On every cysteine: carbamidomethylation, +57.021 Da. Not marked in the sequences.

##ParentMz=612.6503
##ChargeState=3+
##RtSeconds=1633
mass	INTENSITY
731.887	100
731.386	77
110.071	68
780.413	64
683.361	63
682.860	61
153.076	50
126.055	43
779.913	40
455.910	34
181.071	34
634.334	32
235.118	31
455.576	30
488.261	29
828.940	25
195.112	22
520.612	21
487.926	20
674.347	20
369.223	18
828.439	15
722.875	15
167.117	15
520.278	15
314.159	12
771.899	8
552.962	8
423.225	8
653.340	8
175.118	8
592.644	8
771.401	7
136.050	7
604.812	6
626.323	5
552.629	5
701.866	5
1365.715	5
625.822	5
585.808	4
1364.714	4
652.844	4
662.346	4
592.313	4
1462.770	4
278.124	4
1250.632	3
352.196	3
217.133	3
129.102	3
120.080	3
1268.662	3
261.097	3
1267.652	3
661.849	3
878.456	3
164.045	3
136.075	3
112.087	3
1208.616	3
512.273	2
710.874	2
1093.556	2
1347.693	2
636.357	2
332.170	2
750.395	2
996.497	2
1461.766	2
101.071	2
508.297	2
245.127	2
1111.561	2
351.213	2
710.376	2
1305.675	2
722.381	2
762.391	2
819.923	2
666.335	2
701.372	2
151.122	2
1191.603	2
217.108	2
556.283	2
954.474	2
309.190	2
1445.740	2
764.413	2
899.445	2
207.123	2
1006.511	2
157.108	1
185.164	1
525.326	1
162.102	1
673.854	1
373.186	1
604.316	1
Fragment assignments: 731.887: y12^2+i, 731.386: y12^2, 110.071: immonium H, 780.413: y13^2+i, 683.361: y11^2+i, 682.860: y11^2, 153.076: a1, 779.913: y13^2, 181.071: b1, 634.334: y10^2, 488.261: y12^3+i, 828.940: y14^2+i, 195.112: internal PP, 520.612: y13^3+i, 487.926: y12^3, 674.347: y11-NH3^2, 369.223: y3, 828.439: y14^2, 722.875: y12-NH3^2, 167.117: internal PP-CO, 520.278: y13^3, 771.899: y13-NH3^2+i, 552.962: y14^3+i, 175.118: y1, 771.401: y13-NH3^2, 626.323: y10-NH3^2+i, 552.629: y14^3, 1365.715: y11+i, 625.822: y10-NH3^2, 585.808: y9^2, 1364.714: y11, 1462.770: y12+i, 278.124: b2, 1250.632: y10-NH3, 352.196: y3-NH3, 217.133: internal PF-CO, 120.080: immonium F, 1268.662: y10+i, 1267.652: y10, 878.456: y7-NH3, 112.087: immonium R-NH3, 512.273: y8^2, 1347.693: y11-NH3, 636.357: y5-NH3, 1461.766: y12, 101.071: immonium Q, 508.297: y4-NH3, 245.127: internal PF, 351.213: y3-H2O, 819.923: y14-NH3^2, 666.335: b6, 764.413: y6-NH3, 1006.511: y8-NH3, 157.108: y1-H2O, 525.326: y4, 373.186: internal PFQ
Peptide call: [+43.0058]-HPPPPPFQNQQRPPR
Confidence: 85%
Mods: carbamylation on the N-terminus; Calculated monoisotopic mass: 1834.9339 Da; Precursor error: -2.6 ppm; Bond coverage: 10 of 14; Source protein: Proline-rich protein 4 (PRR4, Q16378); Taxon: Homo sapiens; Residues whose order the peaks leave open: Q8-Q11

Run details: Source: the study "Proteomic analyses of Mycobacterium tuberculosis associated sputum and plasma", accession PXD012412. The study covers Mycobacterium tuberculosis and Homo sapiens. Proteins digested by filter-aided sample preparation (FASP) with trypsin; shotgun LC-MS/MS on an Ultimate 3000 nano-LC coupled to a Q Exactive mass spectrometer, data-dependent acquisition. Experimental condition: extract: FASP tryptic digest. The enzyme used for digestion was trypsin. The spectra come from Q Exactive, and fragmentation was by HCD.